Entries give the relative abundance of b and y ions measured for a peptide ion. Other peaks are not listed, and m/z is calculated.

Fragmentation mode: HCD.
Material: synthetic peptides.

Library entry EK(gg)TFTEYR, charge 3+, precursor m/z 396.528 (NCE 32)
    338.182 ... 100 (y2)
    568.273 ... 93 (y4)
    467.225 ... 72 (y3)
    175.119 ... 57 (y1)
    473.235 ... 19 (b3)
    715.341 ... 13 (y5)
    372.188 ... 8 (b2)
    816.389 ... 8 (y6)
    284.640 ... 7 (y4++)
    361.179 ... 4 (b5++)

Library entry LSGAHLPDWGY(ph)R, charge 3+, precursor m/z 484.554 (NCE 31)
    873.329 ... 100 (y6)
    661.249 ... 41 (y4)
    669.785 ... 36 (y11++)
    466.241 ... 31 (b5)
    475.170 ... 17 (y3)
    986.413 ... 15 (y7)
    776.276 ... 9 (y5)
    437.168 ... 8 (y6++)
    562.240 ... 8 (y8++)
    626.269 ... 8 (y10++)
    201.123 ... 7 (b2)
    175.119 ... 4 (y1)
    579.325 ... 4 (b6)
    791.405 ... 3 (b8)
    258.145 ... 2 (b3)
    418.149 ... 2 (y2)
    597.758 ... 2 (y9++)

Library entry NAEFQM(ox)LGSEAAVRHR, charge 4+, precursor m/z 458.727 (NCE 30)
    491.762 ... 100 (y9++)
    548.305 ... 32 (y10++)
    463.252 ... 17 (y8++)
    175.119 ... 15 (y1)
    186.087 ... 13 (b2)
    315.130 ... 10 (b3)
    355.214 ... 9 (y6++)
    419.736 ... 6 (y7++)
    462.198 ... 5 (b4)
    590.257 ... 5 (b5)
    621.822 ... 5 (y11++)
    737.292 ... 4 (b6)
    312.178 ... 3 (y2)
    319.696 ... 1 (y5++)